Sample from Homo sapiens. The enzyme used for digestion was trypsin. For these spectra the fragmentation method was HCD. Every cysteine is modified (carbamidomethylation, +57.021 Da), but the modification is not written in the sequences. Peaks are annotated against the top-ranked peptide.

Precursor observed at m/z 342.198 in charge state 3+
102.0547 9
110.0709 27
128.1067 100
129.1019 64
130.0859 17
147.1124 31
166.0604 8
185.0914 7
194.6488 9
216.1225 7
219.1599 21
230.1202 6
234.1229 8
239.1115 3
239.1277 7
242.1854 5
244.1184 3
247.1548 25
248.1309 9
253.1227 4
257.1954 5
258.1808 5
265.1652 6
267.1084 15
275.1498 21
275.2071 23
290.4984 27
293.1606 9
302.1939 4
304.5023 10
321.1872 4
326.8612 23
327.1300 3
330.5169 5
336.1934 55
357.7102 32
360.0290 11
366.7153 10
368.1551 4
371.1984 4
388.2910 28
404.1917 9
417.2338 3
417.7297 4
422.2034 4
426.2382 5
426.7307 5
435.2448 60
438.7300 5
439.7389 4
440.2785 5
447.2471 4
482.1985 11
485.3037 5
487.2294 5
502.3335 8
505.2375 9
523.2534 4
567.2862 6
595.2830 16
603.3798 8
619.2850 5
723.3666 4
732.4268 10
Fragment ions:
147.1124 → y_1
275.2071 → y_2
388.2910 → y_3
194.6488 → y_3++
502.3335 → y_4
603.3798 → y_5
302.1939 → y_5++
732.4268 → y_6
366.7153 → y_6++
435.2448 → y_7++
290.4984 → y_7+++
293.1606 → b_2
422.2034 → b_3
523.2534 → b_4
439.7389 → b_7++
129.1019 → y_1-H2O
130.0859 → y_1-NH3
257.1954 → y_2-H2O
258.1808 → y_2-NH3
485.3037 → y_4-NH3
357.7102 → y_6-H2O++
426.2382 → y_7-H2O++
426.7307 → y_7-NH3++
275.1498 → b_2-H2O
404.1917 → b_3-H2O
505.2375 → b_4-H2O
253.1227 → b_4-H2O++
619.2850 → b_5-H2O
128.1067 → a_1
265.1652 → a_2
336.1934 → precursor-H2O+++
239.1115 → internal HE-CO
242.1854 → internal LK
267.1084 → internal HE
368.1551 → internal HET
482.1985 → internal HETN
102.0547 → imm(E)
110.0709 → imm(H)
Ranking: {"[Acetyl]-IHETNLKK": "99%"}
Formula: C45H77N13O14
Intensity explained: 75%
Backbone bonds with an ion: 7 of 7
Organism: Homo sapiens
Measured neutral mass: 1023.572 Da